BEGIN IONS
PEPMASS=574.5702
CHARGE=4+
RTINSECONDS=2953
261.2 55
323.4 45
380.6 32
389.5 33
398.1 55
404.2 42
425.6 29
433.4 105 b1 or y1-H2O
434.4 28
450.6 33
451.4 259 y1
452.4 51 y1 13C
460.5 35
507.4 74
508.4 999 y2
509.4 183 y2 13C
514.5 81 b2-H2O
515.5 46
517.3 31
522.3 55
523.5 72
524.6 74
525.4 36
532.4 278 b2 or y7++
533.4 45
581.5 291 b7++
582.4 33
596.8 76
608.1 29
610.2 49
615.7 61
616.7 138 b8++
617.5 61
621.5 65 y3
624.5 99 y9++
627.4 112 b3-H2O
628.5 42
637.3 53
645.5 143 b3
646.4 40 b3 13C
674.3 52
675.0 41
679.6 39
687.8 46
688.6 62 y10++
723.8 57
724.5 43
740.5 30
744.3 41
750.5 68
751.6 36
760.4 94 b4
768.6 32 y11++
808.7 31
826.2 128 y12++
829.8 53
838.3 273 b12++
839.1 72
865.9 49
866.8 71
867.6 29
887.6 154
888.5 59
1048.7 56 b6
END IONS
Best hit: [+304.2054]-QVIDC[+57.0215]QLADVNNLGK[+304.2054], probability 0.99
Chemical formula: C84[13C]14H167N27[15N]2O31S | Calculated mass: 2294.2514 Da | Error: +0.1 ppm | Share of listed intensity explained: 61% | Backbone bonds with an ion: 9 of 14 | Protein match: Cytosol aminopeptidase (Lap3, Q68FS4) | Measured neutral mass: 2294.252 Da | Residues whose order the peaks leave open: Q1-I3, D9-N12

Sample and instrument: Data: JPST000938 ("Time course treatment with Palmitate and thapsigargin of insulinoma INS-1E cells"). Sample organism: Rattus rattus. Proteins digested, iTRAQ 8-plex labelled, pooled, fractionated by liquid chromatography (fractions each run separately), analysed by LC-MS/MS on LTQ Orbitrap Velos. Sample details: material: INS-1E insulinoma cells; strain: INS-1E. Peptides were produced with trypsin as the protease. Data were collected with CID fragmentation on LTQ Orbitrap Velos. Fragment tolerance: 0.5 m/z.